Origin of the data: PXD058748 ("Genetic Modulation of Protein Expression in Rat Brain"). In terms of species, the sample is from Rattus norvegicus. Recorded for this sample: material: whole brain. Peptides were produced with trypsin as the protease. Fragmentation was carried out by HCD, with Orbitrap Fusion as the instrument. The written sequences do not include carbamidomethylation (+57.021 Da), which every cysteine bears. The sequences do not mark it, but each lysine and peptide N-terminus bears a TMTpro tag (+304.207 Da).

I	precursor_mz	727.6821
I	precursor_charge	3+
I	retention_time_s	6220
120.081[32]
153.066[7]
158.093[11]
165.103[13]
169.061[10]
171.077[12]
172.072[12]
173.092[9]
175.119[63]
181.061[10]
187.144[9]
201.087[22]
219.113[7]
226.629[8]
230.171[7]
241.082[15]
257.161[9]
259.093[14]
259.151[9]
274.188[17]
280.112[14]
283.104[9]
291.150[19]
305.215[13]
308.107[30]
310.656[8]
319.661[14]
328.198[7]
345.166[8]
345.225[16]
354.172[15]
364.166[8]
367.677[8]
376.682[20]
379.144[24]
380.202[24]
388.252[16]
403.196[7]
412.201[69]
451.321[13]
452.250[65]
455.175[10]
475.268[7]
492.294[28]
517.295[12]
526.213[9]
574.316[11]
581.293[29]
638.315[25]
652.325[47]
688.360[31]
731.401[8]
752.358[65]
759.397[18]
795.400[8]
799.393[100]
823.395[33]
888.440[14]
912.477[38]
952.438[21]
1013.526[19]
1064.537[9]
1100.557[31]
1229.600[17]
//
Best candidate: M(ox)EGNAEESTLFCFAVR (99%)
Calculated mass: 2180.0203 Da
Explained intensity: 74%
Cleavages seen: 15 of 15
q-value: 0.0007
Protein: Clathrin heavy chain 1 (Cltc, P11442)
Protein's organism: Rattus norvegicus
Observed mass: 2180.024 Da
Order not fixed by the main ion series: none
Marked peaks: y1 at 175.12; y2 at 274.19; y3 at 345.23; y4 at 492.29; y5 at 652.33; y6 at 799.39; y7 at 912.48; y8 at 1013.53; y9 at 1100.56; y10 at 1229.60; b1 at 452.25; b2 at 581.29; b3 at 638.32; b4 at 752.36; b5 at 823.40; b6 at 952.44; y1-NH3 at 158.09; y2-NH3 at 257.16; y3-NH3 at 328.20; y4-NH3 at 475.27; b2-CH4SO at 517.30; b3-CH4SO at 574.32; b4-CH4SO at 688.36; b5-CH4SO at 759.40; b6-CH4SO at 888.44; a5 at 795.40; internal GN at 172.07; internal AE-CO at 173.09; internal AE at 201.09; internal FA at 219.11; internal EE-H2O at 241.08; internal EE at 259.09; internal FC-CO at 280.11; internal FC at 308.11; internal CFA at 379.14; internal FCF at 455.18; internal FCFA at 526.21; imm F at 120.08; tag ion at 305.22